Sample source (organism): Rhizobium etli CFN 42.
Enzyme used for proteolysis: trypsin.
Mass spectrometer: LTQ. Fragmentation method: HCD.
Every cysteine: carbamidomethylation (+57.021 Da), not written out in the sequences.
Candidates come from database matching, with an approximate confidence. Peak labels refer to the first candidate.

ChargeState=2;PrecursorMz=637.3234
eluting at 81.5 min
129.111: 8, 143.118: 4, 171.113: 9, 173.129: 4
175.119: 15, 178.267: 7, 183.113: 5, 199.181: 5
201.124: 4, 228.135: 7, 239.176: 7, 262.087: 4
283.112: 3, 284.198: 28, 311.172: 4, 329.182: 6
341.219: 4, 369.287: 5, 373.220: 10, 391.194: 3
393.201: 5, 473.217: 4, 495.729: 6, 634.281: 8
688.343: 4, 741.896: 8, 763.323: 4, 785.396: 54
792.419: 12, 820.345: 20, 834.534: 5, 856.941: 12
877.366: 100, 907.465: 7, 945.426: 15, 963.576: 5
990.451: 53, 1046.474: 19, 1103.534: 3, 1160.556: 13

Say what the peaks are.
{"143.118": "a2", "171.113": "b2", "175.119": "y1", "228.135": "LGG internal", "284.198": "b3", "341.219": "GILG internal", "391.194": "y3", "495.729": "y9++", "634.281": "y5", "763.323": "y6", "820.345": "y7", "877.366": "y8", "990.451": "y9", "1103.534": "y10", "1160.556": "y11"}

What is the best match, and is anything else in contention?
IGILGGENETDR
Probability: 99%
Other candidates: n/a

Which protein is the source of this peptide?
Probable phosphonate ABC transporter, substrate-binding protein (RHE_CH00159, Q2KDV2), residues 29 to 40.